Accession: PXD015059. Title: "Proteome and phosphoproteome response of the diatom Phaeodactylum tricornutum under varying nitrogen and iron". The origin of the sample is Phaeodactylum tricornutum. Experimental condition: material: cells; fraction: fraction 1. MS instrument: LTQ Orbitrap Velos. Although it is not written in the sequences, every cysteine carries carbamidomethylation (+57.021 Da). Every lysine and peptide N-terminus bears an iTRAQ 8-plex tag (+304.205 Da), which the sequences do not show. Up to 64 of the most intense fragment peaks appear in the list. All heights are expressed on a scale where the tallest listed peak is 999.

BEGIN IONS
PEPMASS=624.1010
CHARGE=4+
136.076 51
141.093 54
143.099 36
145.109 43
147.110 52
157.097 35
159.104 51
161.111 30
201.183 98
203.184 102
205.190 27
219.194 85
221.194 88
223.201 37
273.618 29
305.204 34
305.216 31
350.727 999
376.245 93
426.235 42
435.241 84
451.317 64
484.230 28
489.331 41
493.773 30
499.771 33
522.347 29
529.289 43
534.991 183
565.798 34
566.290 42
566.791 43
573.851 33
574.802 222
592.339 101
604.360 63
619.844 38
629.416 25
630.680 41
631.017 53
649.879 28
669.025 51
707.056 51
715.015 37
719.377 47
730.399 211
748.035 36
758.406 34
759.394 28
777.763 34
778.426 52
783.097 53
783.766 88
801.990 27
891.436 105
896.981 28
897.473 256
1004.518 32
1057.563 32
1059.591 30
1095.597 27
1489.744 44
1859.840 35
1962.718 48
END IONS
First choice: unknown
Measured neutral mass: 2492.375 Da